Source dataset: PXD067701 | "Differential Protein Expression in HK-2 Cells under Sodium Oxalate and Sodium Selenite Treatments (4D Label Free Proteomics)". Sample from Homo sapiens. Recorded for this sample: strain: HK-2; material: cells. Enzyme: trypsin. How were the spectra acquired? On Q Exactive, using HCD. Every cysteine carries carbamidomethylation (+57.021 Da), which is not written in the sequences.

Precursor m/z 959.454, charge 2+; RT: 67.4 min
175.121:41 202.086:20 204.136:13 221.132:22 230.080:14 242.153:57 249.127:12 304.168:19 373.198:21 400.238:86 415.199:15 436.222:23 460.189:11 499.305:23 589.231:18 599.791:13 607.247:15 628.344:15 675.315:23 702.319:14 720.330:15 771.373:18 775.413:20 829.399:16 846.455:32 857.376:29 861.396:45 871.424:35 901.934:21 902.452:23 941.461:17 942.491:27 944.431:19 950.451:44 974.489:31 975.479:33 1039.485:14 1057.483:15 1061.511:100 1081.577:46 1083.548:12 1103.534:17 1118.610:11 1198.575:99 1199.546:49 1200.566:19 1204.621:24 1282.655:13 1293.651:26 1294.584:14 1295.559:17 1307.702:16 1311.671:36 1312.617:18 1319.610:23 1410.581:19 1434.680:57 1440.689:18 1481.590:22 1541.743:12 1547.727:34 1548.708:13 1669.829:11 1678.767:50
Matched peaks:
- 175.121: y1
- 202.086: a3
- 230.080: b3
- 304.168: y2
- 415.199: y3-H2O
- 460.189: b5-H2O
- 589.231: b6-H2O
- 599.791: y9^2
- 607.247: b6
- 675.315: y5
- 702.319: b7-H2O
- 720.330: b7
- 771.373: y12^2
- 829.399: a8
- 857.376: b8
- 861.396: y6
- 901.934: y15^2
- 944.431: b9
- 950.451: p-H2O^2
- 974.489: y7
- 1039.485: b10-H2O
- 1061.511: y8
- 1198.575: y9
- 1293.651: y10-H2O
- 1311.671: y10
- 1440.689: y11
- 1541.743: y12
Assignment: DGGFTELHSLWQNEER
Confidence in the match: 99%
Mods: none
Formula: C83H120N24O29
Monoisotopic mass: 1916.8653 Da
Share of listed intensity explained: 44%
Backbone bonds with an ion: 12 of 15